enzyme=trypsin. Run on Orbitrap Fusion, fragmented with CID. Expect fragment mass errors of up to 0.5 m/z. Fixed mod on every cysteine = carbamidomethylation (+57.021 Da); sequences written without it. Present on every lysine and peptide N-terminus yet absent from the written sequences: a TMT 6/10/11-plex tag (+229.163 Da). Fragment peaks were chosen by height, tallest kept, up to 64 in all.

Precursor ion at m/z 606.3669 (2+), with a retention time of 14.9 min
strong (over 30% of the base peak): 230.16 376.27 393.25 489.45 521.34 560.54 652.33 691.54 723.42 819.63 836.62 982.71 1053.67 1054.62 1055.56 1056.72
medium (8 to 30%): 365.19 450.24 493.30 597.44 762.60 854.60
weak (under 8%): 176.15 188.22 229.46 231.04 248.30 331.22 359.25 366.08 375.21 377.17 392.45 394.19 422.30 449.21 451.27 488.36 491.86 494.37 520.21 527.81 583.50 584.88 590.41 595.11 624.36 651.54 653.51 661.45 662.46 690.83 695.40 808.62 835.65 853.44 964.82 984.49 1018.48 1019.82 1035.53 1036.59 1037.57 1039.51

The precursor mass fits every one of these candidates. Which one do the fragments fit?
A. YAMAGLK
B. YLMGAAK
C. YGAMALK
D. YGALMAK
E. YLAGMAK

C; YGAMALK.

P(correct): 0.99
Ions assigned: y1-NH3 359.25, a1 365.19, y1 376.27, y1 isotope 377.17, b1 393.25, b1 isotope 394.19, a2 422.30, b2 450.24, b2 isotope 451.27, y2 489.45, a3 493.30, b3 521.34, y3 560.54, p-H2O(2+) 597.44, a4 624.36, b4 652.33, b4 isotope 653.51, y4 691.54, a5 695.40, b5 723.42, y5 762.60, a6 808.62, y6 819.63, b6 836.62